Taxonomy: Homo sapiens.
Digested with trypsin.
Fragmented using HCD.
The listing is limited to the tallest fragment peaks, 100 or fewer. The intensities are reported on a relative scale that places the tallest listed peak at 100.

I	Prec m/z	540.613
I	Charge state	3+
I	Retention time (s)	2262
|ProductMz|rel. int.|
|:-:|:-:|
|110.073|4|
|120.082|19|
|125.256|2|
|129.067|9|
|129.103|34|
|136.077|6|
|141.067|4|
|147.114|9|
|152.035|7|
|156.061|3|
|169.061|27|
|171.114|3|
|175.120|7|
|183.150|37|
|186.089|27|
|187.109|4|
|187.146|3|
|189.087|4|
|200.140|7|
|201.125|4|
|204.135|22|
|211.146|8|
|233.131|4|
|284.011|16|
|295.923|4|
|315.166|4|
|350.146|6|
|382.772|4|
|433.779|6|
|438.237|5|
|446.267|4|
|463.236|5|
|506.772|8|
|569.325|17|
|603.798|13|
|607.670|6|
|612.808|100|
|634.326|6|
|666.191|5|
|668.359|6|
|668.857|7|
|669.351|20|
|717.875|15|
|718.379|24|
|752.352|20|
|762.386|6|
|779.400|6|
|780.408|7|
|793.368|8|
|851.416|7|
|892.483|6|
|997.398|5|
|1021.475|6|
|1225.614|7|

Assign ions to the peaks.
147.114 (y1 +K) | 204.135 (y2 +G) | 634.326 (y6) | 762.386 (y7 +Q) | 438.237 (y8 2+ +L) | 506.772 (y9 2+ +H) | 612.808 (y11 2+ +PD) | 669.351 (y12 2+ +L) | 717.875 (y13 2+ +P) | 186.089 (b2 +GQ) | 129.103 (y1-H2O) | 187.109 (y2-NH3) | 315.166 (y3-H2O) | 603.798 (y11-H2O 2+) | 169.061 (b2-NH3) | 171.114 (AV internal) | 183.150 (PL-CO internal) | 211.146 (PL internal) | 350.146 (PDH internal) | 463.236 (LPDH internal) | 110.073 (imm H) | 718.379 (y13 2+ isotope)

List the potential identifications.
* GQPLPDHLQMAVQ(+0.98)GK (confidence 0.95)

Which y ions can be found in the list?
y1, y2, y6, y7, y8, y9, y11, y12 and y13.